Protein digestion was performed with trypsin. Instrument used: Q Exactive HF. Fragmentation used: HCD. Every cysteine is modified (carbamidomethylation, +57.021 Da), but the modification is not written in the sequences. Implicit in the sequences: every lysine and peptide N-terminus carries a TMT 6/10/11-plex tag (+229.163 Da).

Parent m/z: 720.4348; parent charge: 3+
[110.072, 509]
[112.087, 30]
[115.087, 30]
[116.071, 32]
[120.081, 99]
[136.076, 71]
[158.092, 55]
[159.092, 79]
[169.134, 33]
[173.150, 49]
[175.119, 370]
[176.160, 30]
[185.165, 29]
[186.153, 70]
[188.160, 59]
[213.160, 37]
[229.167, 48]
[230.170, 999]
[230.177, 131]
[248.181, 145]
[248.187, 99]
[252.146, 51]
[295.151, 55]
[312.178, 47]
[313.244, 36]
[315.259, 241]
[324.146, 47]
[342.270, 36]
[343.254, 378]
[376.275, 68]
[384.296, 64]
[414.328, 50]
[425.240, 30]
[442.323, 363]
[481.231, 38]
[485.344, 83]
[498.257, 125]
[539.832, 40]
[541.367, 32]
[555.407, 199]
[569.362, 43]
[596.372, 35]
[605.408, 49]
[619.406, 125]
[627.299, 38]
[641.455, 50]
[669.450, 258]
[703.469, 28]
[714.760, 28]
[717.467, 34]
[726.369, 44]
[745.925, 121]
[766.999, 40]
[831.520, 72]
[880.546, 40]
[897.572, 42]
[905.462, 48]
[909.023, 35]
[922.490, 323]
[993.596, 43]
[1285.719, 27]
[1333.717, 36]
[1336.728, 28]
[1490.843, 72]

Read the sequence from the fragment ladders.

Neutral mass 2158.283 Da (precursor m/z 720.4348, 3+).

In the y series, reading runs from the C-terminus and begins at water plus a proton (19.018):
y1 175.119: +156.101 = R
y2 312.178: +137.059 = H
y3 498.257: +186.079 = W
y4 627.299: +129.042 = E
y5 726.369: +99.070 = V
y7 922.490: +196.121 = a gap (could be P + V, in either order)
y? 1490.843: +568.353 = a stretch that the mass alone does not identify
The last y ion falls 668.45 short of MH+, which corresponds to a stretch that the mass alone does not identify

We read the b series from the N-terminus, starting from a proton (1.007):
b1 343.254: +342.247 = L/I with the terminal +229.16
b2 442.323: +99.069 = V
b3 555.407: +113.084 = L/I
b4 669.450: +114.043 = N
b6 880.546: +211.096 = a gap (could be N + P, in either order)

b 880.546 plus y 922.490 differs from the neutral mass plus two protons by 357.26 = K(+229.16)

From these steps alone: LVLN<211.096>K<196.121>VEWHR. Leu and Ile weigh the same, so both are written L.

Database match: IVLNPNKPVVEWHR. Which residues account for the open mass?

The gap of 211.096 is PN, calculated 211.096.
The gap of 196.121 is PV, calculated 196.121.
The whole peptide comes to 2158.278 Da, against 2158.283 measured.

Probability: 99%
Identified fragments: 175.119: y1, 312.178: y2, 498.257: y3, 627.299: y4, 726.369: y5, 922.490: y7, 1490.843: y10, 745.925: y10^2, 909.023: y13^2, 343.254: b1, 442.323: b2, 555.407: b3, 669.450: b4, 880.546: b6, 619.406: b7^2, 717.467: b9^2, 766.999: b10^2, 831.520: b11^2, 158.092: y1-NH3, 295.151: y2-NH3, 481.231: y3-NH3, 905.462: y7-NH3, 315.259: a1, 414.328: a2, 641.455: a4, 714.760: parent-NH3^3, 185.165: internal VL-CO, 213.160: internal VL, 324.146: internal WH, 425.240: internal PVVE, 569.362: internal PNK, 110.072: immonium H, 112.087: immonium R-NH3, 159.092: immonium W, 230.170: whole tag